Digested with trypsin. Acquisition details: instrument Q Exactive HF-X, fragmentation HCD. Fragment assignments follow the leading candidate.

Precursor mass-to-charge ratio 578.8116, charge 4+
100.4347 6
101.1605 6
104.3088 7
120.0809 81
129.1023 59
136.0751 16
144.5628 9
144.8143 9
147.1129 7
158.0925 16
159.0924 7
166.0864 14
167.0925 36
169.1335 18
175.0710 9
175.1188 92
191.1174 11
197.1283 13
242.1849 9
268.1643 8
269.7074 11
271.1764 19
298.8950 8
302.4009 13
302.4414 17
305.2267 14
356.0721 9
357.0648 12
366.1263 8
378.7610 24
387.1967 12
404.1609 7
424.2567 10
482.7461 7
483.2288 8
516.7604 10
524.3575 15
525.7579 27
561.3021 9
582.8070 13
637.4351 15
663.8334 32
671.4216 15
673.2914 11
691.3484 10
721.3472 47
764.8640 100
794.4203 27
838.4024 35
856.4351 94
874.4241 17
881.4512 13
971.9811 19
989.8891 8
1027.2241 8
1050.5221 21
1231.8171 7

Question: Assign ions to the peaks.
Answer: 175.1188 [y_1 +R], 387.1967 [y_3 +PD], 856.4351 [y_7], 1050.5221 [y_8 +H(+57.02)], 525.7579 [y_8(2+)], 663.8334 [y_10(2+) +YI], 721.3472 [y_11(2+) +D], 764.8640 [y_12(2+) +S], 838.4024 [y_13(2+) +F], 971.9811 [y_16(2+) +PVA], 242.1849 [b_2 +LK], 637.4351 [b_6], 158.0925 [y_1-17], 516.7604 [y_8-18(2+)], 169.1335 [int. PV-28], 197.1283 [int. PV], 268.1643 [int. PVA], 366.1263 [int. SDY], 120.0809 [imm(F)], 136.0751 [imm(Y)]

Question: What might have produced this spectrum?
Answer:
* LKKPVAFSDYIH(+57.02)PVC(+57.02)LPDR: 0.90

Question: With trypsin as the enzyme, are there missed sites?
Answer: missed=1; after K2.